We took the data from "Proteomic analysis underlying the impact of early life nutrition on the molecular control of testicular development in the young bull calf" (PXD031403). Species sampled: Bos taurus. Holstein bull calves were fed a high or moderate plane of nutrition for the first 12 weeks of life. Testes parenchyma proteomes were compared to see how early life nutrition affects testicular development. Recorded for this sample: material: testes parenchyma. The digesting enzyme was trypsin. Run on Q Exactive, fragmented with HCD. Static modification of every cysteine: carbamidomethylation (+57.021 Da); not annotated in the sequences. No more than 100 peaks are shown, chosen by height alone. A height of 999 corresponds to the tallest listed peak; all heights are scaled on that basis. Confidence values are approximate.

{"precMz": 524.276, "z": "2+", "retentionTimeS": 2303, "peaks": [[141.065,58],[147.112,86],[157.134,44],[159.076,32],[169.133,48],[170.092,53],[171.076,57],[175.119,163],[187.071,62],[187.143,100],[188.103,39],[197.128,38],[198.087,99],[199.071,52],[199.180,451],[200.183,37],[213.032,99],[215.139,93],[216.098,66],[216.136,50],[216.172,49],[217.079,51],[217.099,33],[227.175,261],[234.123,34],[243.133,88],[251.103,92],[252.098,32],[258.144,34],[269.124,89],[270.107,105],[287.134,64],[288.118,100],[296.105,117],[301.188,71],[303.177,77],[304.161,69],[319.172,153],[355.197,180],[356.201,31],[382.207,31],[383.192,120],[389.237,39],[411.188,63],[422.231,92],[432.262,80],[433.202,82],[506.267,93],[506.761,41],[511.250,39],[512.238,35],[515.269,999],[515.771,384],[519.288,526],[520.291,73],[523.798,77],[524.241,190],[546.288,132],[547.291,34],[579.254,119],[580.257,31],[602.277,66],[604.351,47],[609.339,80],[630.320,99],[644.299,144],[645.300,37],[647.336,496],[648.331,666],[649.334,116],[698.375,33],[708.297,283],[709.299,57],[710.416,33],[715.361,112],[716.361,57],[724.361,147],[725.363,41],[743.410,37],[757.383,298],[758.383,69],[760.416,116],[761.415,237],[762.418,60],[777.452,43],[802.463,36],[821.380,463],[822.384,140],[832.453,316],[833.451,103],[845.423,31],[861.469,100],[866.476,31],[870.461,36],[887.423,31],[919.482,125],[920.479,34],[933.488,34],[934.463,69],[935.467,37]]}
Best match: QSALESLGSR
Estimated probability: 99%
Formula: C42H74N14O17
Calculated mass: 1046.5356 Da
Bonds covered: 7 of 9
Source protein: Hexosyltransferase (CHPF, E1BMM8)
Labelled peaks:
y1	175.119
y3	319.172
y5	519.288
y6	648.331
y7	761.415
y8	832.453
y9	919.482
b2	216.098
b3	287.134
y6-H2O	630.320
y7-H2O	743.410
b2-H2O	198.087
b2-NH3	199.071
b3-H2O	269.124
b3-NH3	270.107
b4-H2O	382.207
b4-NH3	383.192
b5-H2O	511.250
b5-NH3	512.238
a2	188.103
precursor-H2O++	515.269
internal SLG	258.144
precursor-H2O++ M+1	515.771
y5 M+1	520.291
y6 M+1	649.334
y7 M+1	762.418
y8 M+1	833.451
y9 M+1	920.479
Apparently also in the isolation window: ADTLTLEER/2 at m/z 524.27, with b2 187.071, b3 288.118, y2 304.161, y3 433.202, y4 546.288, y5 647.336, y6 760.416, y7 861.469